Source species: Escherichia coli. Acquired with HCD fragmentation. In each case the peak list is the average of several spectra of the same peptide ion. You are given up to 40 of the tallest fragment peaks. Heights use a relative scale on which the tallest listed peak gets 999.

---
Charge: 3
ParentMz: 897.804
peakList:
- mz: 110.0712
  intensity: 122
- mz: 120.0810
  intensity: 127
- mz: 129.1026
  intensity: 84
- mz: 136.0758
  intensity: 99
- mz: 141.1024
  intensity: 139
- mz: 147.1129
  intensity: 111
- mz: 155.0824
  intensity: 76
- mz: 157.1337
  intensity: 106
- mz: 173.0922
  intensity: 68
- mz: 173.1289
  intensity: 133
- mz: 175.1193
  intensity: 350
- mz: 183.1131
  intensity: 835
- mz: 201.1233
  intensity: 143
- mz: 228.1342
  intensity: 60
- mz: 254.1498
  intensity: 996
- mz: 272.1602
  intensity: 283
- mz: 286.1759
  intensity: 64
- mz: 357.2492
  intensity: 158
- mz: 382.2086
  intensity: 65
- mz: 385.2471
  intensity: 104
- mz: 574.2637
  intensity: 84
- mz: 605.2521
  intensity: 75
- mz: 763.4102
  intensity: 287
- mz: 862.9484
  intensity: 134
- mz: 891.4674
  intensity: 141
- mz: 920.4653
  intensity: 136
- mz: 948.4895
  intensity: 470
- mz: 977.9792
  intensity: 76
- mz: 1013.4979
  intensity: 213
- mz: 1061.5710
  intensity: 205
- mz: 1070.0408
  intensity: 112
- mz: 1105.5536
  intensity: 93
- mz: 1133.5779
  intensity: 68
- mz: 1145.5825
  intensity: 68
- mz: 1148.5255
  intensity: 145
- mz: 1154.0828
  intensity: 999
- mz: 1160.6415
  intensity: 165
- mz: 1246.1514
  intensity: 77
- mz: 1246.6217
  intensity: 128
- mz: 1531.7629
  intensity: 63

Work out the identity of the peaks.
136.0758 → imm(Y)
155.0824 → int PG
173.0922 → int TA
173.1289 → a2
175.1193 → y1
183.1131 → b2-H2O
201.1233 → b2
228.1342 → int LGG
254.1498 → b3-H2O
272.1602 → b3
286.1759 → int TAL
357.2492 → a4
382.2086 → y7²⁺
385.2471 → b4
605.2521 → int PAIADD[Cation:Na]
763.4102 → y7
891.4674 → y9
920.4653 → y19²⁺
948.4895 → y10
977.9792 → y20²⁺
1013.4979 → y21²⁺
1061.5710 → y11
1070.0408 → y22²⁺
1105.5536 → y23²⁺
1154.0828 → y24²⁺
1160.6415 → y12
1246.1514 → y26²⁺
1246.6217 → b13
1531.7629 → b16

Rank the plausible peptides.
VTALPAIADDSGLAVDVLGGAPGIYSAR, carrying a sodium ion in place of a proton (+21.982 Da) at an undetermined site - confident

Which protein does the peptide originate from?
dITP/XTP pyrophosphatase (rdgB, P52061), residues 60 to 87.